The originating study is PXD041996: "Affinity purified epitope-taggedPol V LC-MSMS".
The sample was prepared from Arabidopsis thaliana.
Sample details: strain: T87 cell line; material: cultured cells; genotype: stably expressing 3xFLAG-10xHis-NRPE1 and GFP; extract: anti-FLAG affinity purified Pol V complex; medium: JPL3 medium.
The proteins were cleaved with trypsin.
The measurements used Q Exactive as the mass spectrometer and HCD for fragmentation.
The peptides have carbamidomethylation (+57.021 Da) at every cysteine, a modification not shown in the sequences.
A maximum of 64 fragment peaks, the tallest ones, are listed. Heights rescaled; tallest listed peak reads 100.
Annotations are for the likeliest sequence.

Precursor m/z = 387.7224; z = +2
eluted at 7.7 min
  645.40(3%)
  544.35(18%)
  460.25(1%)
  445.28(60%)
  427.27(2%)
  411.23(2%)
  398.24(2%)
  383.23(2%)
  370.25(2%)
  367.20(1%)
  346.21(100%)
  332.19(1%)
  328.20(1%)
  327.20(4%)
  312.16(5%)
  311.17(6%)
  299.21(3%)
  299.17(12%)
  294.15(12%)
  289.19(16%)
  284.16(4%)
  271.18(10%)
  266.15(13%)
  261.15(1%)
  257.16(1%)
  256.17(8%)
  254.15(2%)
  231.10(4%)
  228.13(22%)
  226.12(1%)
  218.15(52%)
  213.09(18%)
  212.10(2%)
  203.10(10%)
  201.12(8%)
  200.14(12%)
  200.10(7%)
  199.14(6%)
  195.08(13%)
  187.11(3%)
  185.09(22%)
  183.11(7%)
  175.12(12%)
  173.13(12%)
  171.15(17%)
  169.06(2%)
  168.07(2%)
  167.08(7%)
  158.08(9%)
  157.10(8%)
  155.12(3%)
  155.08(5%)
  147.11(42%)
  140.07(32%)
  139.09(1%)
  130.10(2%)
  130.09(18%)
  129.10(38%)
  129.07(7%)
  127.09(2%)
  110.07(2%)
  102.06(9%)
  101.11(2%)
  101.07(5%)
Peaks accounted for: 101.07 [int. GA-CO], 101.11 [immonium K], 102.06 [a1], 129.07 [int. GA], 129.10 [y1-H2O], 130.09 [y1-NH3], 130.10 [y1-H2O M+1], 147.11 [y1], 157.10 [int. VG], 171.15 [int. VV-CO], 199.14 [int. VV], 200.10 [int. GAA], 200.14 [y2-H2O], 201.12 [y2-NH3], 203.10 [a2], 213.09 [b2-H2O], 218.15 [y2], 228.13 [int. VGA], 231.10 [b2], 256.17 [int. VVG], 271.18 [y3-H2O], 289.19 [y3], 299.17 [int. VGAA], 312.16 [b3-H2O], 327.20 [int. VVGA], 346.21 [y4], 411.23 [b4-H2O], 445.28 [y5], 544.35 [y6], 645.40 [y7]
ID: ETVVGAAK
ID confidence: 99%
Molecular formula: C33H59N9O12
Calculated mass: 773.4283 Da
Precursor error: +2.5 ppm
Explained intensity: 73%
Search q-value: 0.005
Protein match: Thioredoxin H3 (TRX3, Q42403)
Organism: Arabidopsis thaliana
Order taken from the database: none